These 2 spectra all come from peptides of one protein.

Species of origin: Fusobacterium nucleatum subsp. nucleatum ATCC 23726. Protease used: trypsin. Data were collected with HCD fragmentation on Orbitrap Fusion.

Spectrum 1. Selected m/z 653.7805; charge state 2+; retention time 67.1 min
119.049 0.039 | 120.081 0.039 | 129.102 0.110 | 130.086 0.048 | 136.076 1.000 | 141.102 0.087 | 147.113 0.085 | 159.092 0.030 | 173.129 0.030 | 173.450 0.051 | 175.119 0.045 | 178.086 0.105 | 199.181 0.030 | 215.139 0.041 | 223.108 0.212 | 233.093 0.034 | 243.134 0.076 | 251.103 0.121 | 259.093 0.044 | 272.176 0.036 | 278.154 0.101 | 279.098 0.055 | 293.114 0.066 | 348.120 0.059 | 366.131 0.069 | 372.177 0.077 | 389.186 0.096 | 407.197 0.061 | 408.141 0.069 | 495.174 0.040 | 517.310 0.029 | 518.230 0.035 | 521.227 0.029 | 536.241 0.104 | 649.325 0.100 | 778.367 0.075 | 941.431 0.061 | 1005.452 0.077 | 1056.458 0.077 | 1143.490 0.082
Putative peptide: YSDYELEEMK
Match probability: 0.99
Not ruled out: none in contention
Labelled peaks:
  136.08 imm Y
  223.11 a2
  251.10 b2
  129.10 y1-18
  536.24 y4
  278.15 y2
  649.33 y5
  389.19 y3-18
  147.11 y1
  1143.49 y9
  1056.46 y8
  372.18 internal ELE
  243.13 internal EL
  778.37 y6
  408.14 internal DYE
  366.13 b3
  293.11 internal YE
  407.20 y3
  941.43 y7
  348.12 b3-18
  279.10 internal DY
  130.09 y1-17
  259.09 internal EE
  215.14 internal EL-28
  495.17 internal SDYE
  518.23 y4-18
  233.09 b2-18
  521.23 internal DYEL

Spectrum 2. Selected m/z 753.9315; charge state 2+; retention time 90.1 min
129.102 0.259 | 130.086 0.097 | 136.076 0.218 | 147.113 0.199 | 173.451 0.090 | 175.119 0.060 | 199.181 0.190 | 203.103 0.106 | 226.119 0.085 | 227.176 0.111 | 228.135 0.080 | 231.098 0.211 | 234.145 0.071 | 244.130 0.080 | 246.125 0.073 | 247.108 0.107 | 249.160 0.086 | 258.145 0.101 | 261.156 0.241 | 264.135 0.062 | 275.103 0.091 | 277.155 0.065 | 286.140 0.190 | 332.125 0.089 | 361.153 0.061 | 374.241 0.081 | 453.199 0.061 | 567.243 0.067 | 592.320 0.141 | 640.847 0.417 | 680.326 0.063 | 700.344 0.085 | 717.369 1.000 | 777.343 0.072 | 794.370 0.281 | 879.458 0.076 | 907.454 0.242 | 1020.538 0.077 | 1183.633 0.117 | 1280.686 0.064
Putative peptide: LLPPEENLNILNK
Match probability: 0.99
Not ruled out: none in contention
Labelled peaks:
  640.85 y11^2
  129.10 y1-18
  261.16 y2
  147.11 y1
  199.18 a2
  592.32 y10^2
  1183.63 y10
  227.18 b2
  130.09 y1-17
  374.24 y3
  244.13 y2-17
  1020.54 b9
  567.24 internal PPEEN
  1280.69 y11
  680.33 internal PPEENL
  453.20 internal PPEE

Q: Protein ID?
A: DUF4357 domain-containing protein (HMPREF0397_1328, D5RDP3).

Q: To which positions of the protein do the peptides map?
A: LLPPEENLNILNK (126-138), YSDYELEEMK (472-481).

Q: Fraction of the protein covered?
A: In residues: 23 of 671, or 3%.